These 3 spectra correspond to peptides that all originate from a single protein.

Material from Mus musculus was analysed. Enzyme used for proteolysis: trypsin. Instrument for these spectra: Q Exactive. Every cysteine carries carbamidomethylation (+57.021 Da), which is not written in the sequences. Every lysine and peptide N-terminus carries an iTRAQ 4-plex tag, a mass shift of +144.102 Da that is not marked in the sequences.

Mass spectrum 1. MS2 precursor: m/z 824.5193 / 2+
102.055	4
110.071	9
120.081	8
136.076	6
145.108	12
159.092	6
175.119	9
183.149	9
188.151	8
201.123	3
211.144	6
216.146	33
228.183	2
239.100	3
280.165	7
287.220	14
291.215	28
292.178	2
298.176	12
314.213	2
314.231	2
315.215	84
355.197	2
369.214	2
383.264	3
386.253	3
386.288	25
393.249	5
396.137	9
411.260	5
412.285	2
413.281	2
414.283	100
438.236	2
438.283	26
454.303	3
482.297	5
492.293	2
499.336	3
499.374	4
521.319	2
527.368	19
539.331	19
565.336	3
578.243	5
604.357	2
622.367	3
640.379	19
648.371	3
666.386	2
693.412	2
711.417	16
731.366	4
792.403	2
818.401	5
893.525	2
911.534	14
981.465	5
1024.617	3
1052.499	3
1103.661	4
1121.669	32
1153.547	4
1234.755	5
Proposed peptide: AVVLPISLATTFK
Posterior probability: 99%
Ions assigned:
- 291.215: y1
- 438.283: y2
- 539.331: y3
- 640.379: y4
- 711.417: y5
- 911.534: y7
- 1024.617: y8
- 1121.669: y9
- 1234.755: y10
- 216.146: b1
- 315.215: b2
- 414.283: b3
- 527.368: b4
- 521.319: y3-H2O
- 622.367: y4-H2O
- 693.412: y5-H2O
- 893.525: y7-H2O
- 1103.661: y9-H2O
- 188.151: a1
- 287.220: a2
- 386.288: a3
- 499.374: a4
- 183.149: int LP-CO
- 201.123: int IS
- 211.144: int LP
- 280.165: int PIS-H2O
- 298.176: int PIS
- 411.260: int LPIS
- 482.297: int PISLA
- 120.081: F immonium
- 145.108: cleaved tag

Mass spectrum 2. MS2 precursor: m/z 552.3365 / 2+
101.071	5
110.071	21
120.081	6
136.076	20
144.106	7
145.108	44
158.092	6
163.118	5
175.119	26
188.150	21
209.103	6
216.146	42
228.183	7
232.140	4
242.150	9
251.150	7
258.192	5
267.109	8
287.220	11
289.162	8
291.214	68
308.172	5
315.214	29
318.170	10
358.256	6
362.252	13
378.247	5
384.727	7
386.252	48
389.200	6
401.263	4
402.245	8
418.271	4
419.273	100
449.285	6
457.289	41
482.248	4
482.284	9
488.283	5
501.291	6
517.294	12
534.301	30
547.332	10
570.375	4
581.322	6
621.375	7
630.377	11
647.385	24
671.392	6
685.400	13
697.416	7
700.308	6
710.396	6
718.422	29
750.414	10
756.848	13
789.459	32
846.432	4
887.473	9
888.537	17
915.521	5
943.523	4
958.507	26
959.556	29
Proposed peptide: AVAALDGAK
Posterior probability: 99%
Ions assigned:
- 291.214: y1
- 362.252: y2
- 419.273: y3
- 534.301: y4
- 647.385: y5
- 718.422: y6
- 789.459: y7
- 216.146: b1
- 315.214: b2
- 386.252: b3
- 457.289: b4
- 570.375: b5
- 685.400: b6
- 401.263: y3-H2O
- 402.245: y3-NH3
- 188.150: a1
- 287.220: a2
- 358.256: a3
- 242.150: int VAA
- 145.108: cleaved tag

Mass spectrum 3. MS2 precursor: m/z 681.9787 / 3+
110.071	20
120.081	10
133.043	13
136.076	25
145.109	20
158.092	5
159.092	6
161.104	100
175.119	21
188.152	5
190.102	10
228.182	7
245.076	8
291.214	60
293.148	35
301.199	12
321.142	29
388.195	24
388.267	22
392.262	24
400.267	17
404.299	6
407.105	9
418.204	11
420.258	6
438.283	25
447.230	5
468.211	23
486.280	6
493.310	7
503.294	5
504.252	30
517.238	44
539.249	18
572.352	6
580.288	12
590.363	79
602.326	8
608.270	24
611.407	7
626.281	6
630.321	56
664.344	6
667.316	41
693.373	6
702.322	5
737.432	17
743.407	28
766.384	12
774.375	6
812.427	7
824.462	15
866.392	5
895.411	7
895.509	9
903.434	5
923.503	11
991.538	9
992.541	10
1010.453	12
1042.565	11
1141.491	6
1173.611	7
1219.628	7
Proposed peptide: AGDEIICMDEVYGGTNR
Posterior probability: 99%
Ions assigned:
- 175.119: y1
- 447.230: y4
- 504.252: y5
- 667.316: y6
- 766.384: y7
- 1010.453: y9
- 1141.491: y10
- 388.195: b3
- 517.238: b4
- 630.321: b5
- 743.407: b6
- 903.434: b7
- 158.092: y1-NH3
- 188.152: a1
- 602.326: a5
- 407.105: int CMD
- 133.043: C(cam) immonium
- 136.076: Y immonium
- 145.109: cleaved tag

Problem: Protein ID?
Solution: Cystathionine gamma-lyase (Cth, Q8VCN5).

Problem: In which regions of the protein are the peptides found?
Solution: AVVLPISLATTFK (35-47), AVAALDGAK (73-81), AGDEIICMDEVYGGTNR (102-118).

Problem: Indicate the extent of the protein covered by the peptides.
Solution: 39 of 398 amino acid residues (10%).